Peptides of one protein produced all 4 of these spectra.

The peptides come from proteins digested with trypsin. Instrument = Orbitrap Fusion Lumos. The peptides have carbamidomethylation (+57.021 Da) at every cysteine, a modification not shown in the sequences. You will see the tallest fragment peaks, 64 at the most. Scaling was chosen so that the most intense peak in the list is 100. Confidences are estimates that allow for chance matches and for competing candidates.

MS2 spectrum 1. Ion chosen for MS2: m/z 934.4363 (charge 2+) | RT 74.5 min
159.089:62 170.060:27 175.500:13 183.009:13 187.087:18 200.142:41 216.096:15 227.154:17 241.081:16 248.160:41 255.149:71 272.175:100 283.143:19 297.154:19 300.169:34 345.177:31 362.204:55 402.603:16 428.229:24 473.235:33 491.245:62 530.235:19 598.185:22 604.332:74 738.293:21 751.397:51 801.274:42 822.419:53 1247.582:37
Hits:
- WLQENNM[+15.9949]NAFLENTK (0.99)
Assignments:
- imm(W), 159.09
- NT internal, 216.10
- y2, 248.16
- a2, 272.18
- b2, 300.17
- y3-NH3, 345.18
- y3, 362.20
- b3, 428.23
- y4-H2O, 473.24
- y4, 491.25
- y5, 604.33
- y6, 751.40

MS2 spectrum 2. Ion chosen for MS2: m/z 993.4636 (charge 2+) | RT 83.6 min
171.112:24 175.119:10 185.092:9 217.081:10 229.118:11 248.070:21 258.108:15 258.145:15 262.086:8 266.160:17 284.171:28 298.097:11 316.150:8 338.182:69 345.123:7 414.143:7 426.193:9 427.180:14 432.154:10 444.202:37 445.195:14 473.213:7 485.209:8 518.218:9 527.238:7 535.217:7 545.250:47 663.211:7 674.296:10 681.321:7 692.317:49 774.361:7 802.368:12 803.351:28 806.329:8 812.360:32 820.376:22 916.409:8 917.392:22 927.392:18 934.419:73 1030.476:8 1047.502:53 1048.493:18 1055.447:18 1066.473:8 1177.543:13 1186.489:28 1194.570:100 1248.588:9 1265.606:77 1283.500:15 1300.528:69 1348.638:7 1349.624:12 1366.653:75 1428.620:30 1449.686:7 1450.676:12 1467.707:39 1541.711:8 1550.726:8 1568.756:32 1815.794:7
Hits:
- GISCTTTAFLNQFTCHK (0.99)
Assignments:
- b2, 171.11
- SC internal, 248.07
- b3, 258.15
- CT internal, 262.09
- y2-H2O, 266.16
- y2, 284.17
- CH internal, 298.10
- y3-H2O, 426.19
- y3, 444.20
- y4-H2O, 527.24
- y4, 545.25
- y5, 692.32
- y6-H2O, 802.37
- y6-NH3, 803.35
- y6, 820.38
- y7-H2O, 916.41
- y7-NH3, 917.39
- y7, 934.42
- y8-NH3, 1030.48
- y8, 1047.50
- y9-NH3, 1177.54
- y9, 1194.57
- y10-NH3, 1248.59
- y10, 1265.61
- y11-H2O, 1348.64
- y11-NH3, 1349.62
- y11, 1366.65
- y12-H2O, 1449.69
- y12-NH3, 1450.68
- y12, 1467.71
- y13-H2O, 1550.73
- y13, 1568.76
Probably co-isolated: LDSELKNMQDMVEDYR (2+, m/z 993.45): y1 175.12, b2 229.12, b3 316.15, y2 338.18, b4 445.20, y5 681.32, y6 812.36, y7 927.39, y8 1055.45, y9 1186.49, y10 1300.53, y11 1428.62, y12 1541.71

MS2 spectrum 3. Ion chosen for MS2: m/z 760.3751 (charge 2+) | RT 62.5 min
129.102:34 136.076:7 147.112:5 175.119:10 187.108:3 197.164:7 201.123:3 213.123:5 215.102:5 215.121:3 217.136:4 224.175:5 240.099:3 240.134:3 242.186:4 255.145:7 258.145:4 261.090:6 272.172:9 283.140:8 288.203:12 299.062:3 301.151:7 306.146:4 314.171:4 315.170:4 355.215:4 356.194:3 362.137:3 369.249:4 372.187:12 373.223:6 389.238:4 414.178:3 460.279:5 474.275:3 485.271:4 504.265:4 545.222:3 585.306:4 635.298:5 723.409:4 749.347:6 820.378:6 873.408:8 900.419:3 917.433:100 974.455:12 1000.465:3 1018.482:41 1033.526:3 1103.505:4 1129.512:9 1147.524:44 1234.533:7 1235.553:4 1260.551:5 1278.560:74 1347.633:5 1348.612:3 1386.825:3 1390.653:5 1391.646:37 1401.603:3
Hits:
- KLMETPANMMTPR (0.99)
Assignments:
- y1, 175.12
- b2-H2O, 224.18
- b2, 242.19
- y2-NH3, 255.15
- ME internal, 261.09
- y2, 272.17
- PAN internal, 283.14
- b3-H2O, 355.22
- MET internal, 362.14
- b3, 373.22
- PANM internal, 414.18
- y4, 504.27
- PANMM internal, 545.22
- b5-H2O, 585.31
- y5, 635.30
- y6, 749.35
- y7, 820.38
- y8, 917.43
- y9-H2O, 1000.47
- y9, 1018.48
- b10-H2O, 1129.51
- b10, 1147.52
- y11-H2O, 1260.55
- y11, 1278.56
- y12, 1391.65

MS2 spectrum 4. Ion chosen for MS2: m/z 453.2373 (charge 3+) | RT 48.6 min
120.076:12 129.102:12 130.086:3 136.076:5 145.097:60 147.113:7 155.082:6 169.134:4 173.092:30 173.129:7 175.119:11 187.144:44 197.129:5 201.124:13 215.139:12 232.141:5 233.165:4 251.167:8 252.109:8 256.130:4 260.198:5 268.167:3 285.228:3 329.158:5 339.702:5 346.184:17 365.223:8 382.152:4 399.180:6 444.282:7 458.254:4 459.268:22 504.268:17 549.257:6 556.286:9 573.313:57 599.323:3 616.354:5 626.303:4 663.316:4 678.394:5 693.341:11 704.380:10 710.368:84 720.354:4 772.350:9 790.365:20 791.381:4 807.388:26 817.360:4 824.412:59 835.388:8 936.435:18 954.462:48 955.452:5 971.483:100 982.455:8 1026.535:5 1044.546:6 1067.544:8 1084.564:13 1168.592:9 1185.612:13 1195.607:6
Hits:
- TATIFNHNINGR (0.99)
Assignments:
- a2, 145.10
- b2-H2O, 155.08
- b2, 173.09
- y1, 175.12
- TI-CO internal, 187.14
- TI-H2O internal, 197.13
- TI internal, 215.14
- y2, 232.14
- NH internal, 252.11
- b3-H2O, 256.13
- y3-NH3, 329.16
- y3, 346.18
- FNH internal, 399.18
- y4, 459.27
- y5-NH3, 556.29
- y5, 573.31
- y6-NH3, 693.34
- y6, 710.37
- y7-NH3, 807.39
- y7, 824.41
- y8-NH3, 954.46
- y8, 971.48
- y9-NH3, 1067.54
- y9, 1084.56
- y10-NH3, 1168.59
- y10, 1185.61

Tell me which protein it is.
Cytosol aminopeptidase (g.23115, A0A1B6EK62, Cuerna arida).

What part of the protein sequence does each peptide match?
TATIFNHNINGR (78-89), KLMETPANMMTPR (226-238), WLQENNMNAFLENTK (262-276), GISCTTTAFLNQFTCHK (484-500).

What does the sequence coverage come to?
In residues: 57 of 561, or 10%.